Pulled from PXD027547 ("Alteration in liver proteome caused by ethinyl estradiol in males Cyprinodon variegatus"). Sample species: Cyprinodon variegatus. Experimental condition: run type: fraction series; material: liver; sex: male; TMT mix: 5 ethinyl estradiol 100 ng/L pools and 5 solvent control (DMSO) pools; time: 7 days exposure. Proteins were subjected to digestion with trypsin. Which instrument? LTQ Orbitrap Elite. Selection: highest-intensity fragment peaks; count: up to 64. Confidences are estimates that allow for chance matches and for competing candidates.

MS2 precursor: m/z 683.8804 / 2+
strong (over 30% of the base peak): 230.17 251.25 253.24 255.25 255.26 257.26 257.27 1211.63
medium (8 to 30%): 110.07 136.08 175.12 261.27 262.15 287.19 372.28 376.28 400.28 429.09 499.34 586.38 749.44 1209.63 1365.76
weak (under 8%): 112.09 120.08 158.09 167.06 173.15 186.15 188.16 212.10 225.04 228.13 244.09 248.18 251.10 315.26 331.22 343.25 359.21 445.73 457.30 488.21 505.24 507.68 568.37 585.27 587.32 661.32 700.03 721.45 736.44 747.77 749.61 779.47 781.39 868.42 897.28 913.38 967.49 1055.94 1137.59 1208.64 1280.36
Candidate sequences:
1. [+229.1629]-GIVSYLNESR (99%)
Precursor mass error: +0.5 ppm; Backbone bonds with an ion: 8 of 9; Specificity: one end was not made by the enzyme; Order not fixed by the main ion series: N7-E8
Annotated peaks:
112.09 immonium R-NH3
136.08 immonium Y
158.09 y1-NH3
175.12 y1
230.17 tag ion
262.15 y2
287.19 b1
372.28 a2
400.28 b2
488.21 y4-NH3
499.34 b3
505.24 y4
568.37 b4-H2O
586.38 b4
721.45 a5
749.44 b5
781.39 y6
868.42 y7
967.49 y8